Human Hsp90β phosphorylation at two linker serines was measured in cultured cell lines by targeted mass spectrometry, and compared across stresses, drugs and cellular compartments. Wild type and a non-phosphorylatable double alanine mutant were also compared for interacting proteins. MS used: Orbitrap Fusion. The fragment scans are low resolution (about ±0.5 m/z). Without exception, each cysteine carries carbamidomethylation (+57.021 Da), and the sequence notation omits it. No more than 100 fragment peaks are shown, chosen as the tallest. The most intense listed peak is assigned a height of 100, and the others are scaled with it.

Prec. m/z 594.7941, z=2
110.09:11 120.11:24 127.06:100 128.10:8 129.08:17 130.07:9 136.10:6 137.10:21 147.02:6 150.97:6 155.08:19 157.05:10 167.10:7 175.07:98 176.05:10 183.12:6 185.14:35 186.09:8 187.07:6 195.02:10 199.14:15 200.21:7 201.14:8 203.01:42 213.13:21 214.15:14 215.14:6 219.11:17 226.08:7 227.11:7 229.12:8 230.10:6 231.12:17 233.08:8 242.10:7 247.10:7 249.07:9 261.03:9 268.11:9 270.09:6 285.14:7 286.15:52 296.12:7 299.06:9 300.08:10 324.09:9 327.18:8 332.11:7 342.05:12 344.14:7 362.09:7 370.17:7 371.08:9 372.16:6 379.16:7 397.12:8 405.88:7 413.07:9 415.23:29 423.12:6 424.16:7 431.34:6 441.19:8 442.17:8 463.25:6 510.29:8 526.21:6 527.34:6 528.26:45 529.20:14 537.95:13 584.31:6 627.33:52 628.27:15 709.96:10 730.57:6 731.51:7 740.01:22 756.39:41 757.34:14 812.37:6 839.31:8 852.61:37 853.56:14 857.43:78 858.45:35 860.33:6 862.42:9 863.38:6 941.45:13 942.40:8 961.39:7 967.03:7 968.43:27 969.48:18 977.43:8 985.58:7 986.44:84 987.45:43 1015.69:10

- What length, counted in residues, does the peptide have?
  Length: 10 residues.

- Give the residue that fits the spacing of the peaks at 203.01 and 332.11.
  Difference 129.10, in line with glutamate (E) (residue mass 129.04).

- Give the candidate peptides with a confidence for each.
  AMETEVLETR[Label:13C(6)15N(4)]
Certainty: 0.99
Lower-ranked matches: none

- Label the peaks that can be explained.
  175.07 is a2, 986.44 is y8, 857.43 is y7, 627.33 is y5, 286.15 is y2, 528.26 is y4, 987.45 is y8+i, 203.01 is b2, 756.39 is y6, 185.14 is y1, 858.45 is y7+i, 415.23 is y3, 968.43 is y8-H2O, 628.27 is y5+i, 757.34 is y6+i, 529.20 is y4+i, 268.11 is y2-H2O, 397.12 is y3-H2O, 510.29 is y4-H2O, 167.10 is y1-H2O, 332.11 is b3